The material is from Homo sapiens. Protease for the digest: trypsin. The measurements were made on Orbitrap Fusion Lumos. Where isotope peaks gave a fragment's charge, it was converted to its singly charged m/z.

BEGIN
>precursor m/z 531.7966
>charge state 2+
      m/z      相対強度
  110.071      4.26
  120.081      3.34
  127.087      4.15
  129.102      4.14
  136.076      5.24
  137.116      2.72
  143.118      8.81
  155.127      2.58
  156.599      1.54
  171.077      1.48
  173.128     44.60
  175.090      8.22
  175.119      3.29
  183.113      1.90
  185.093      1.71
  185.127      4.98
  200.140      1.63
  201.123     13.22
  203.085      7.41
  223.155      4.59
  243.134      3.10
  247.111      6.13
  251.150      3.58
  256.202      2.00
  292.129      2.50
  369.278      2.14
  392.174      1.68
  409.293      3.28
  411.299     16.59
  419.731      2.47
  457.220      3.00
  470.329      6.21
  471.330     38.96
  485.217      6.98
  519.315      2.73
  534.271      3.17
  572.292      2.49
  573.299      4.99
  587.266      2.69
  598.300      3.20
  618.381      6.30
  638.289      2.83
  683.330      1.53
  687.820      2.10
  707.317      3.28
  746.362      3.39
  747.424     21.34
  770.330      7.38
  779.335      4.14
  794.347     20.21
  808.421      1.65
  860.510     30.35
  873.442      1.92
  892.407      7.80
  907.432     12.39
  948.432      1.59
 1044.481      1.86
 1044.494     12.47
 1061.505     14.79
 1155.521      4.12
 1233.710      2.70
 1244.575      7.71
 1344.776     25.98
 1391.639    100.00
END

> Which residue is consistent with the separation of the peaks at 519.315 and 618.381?
Measured gap 99.066 versus residue mass 99.068: a match to valine (V).

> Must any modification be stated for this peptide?
Yes. Modification entry: a heavy SILAC label on K9.

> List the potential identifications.
#1 AMIEVINHK[Label:13C(6)15N(2)] [almost certain, 99%]

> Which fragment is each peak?
y7: 860.510
y6: 747.424
a2: 175.090
b2: 203.085
y5: 618.381
immonium H: 110.071
y4: 519.315
y1-H2O: 137.116
y1: 155.127